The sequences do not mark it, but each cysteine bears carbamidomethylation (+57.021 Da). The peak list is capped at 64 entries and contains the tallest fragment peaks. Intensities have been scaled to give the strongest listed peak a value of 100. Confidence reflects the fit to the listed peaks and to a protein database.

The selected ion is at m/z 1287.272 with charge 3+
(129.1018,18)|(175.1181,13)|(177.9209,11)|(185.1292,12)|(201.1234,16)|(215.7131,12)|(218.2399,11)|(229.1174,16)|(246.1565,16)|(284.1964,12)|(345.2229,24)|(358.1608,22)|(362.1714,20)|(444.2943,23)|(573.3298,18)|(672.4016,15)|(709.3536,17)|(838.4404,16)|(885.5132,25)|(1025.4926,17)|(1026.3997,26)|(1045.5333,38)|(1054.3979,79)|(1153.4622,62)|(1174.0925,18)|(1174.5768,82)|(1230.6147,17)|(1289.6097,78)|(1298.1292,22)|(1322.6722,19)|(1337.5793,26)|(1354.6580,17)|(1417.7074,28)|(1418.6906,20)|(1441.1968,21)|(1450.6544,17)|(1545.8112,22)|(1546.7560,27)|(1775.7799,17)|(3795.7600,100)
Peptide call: VEEEDDAEHVLALTM(ox)LCLTEGAKDECNVVEVVAR, probability 99%
Modifications: oxidation on M15; Molecular formula: C160H263N43O61S3; Cleavages seen: 17 of 33; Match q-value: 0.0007; Observed mass: 3858.794 Da; Order taken from the database: V1-E2, E4-H9, L11-A12, T14-A22, N27-V28
What each peak is: 175.1181: y1 | 185.1292: internal LA | 201.1234: a2 | 229.1174: b2 | 246.1565: y2 | 284.1964: internal VLA | 345.2229: y3 | 358.1608: b3 | 362.1714: internal LTM(ox) | 444.2943: y4 | 573.3298: y5 | 672.4016: y6 | 709.3536: y12^2 | 885.5132: y8 | 1026.3997: a9 | 1045.5333: y9 | 1054.3979: b9 | 1153.4622: b10 | 1174.5768: y10 | 1289.6097: y11 | 1337.5793: b12 | 1417.7074: y12 | 1450.6544: b13

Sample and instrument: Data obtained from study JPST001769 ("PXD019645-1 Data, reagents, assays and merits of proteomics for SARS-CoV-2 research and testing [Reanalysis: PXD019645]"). The proteins had been digested by trypsin. The mass spectrometer used for acquisition was Orbitrap Fusion Lumos.